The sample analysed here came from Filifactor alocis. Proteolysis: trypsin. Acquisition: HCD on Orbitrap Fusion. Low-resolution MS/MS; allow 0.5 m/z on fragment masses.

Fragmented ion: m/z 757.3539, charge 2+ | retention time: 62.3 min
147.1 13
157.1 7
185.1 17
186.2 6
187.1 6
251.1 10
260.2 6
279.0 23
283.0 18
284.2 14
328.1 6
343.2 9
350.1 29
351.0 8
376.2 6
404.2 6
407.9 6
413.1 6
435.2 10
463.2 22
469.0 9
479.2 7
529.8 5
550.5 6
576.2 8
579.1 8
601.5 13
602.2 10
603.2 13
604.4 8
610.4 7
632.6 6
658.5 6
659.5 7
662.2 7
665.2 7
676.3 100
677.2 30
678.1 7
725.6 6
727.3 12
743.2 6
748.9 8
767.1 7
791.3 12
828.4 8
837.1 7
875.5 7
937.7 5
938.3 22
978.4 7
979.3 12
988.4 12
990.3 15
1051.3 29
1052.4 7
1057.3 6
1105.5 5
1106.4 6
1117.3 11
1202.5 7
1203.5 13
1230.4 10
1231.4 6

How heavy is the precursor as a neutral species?
1512.693 Da; that is (m/z − 1.00728) times 2.

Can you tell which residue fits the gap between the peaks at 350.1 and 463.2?
The observed gap, 113.1, agrees with the residue mass of leucine or isoleucine (L/I), 113.1.

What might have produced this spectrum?
YDAIIM(+15.99)DPPSYGR 99%

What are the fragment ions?
m/z 579.1: y5
m/z 676.3: y6
m/z 791.3: y7
m/z 938.3: y8
m/z 1051.3: y9
m/z 279.0: b2
m/z 350.1: b3
m/z 463.2: b4
m/z 576.2: b5
m/z 157.1: y1-H2O
m/z 251.1: a2
m/z 435.2: a4
m/z 351.0: b3 13C
m/z 677.2: y6 13C
m/z 1052.4: y9 13C

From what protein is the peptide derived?
S-adenosylmethionine-dependent methyltransferase domain-containing protein (HMPREF0389_00370, D6GS14), residues 189 to 201.

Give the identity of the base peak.
At m/z 676.3: y6, corresponding to the last 6 residues (PPSYGR), charge 1+.

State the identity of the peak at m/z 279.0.
Ion b2 is the peak at m/z 279.0: the first 2 residues (YD), charge 1+.

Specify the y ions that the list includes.
y5, y6, y7, y8 and y9.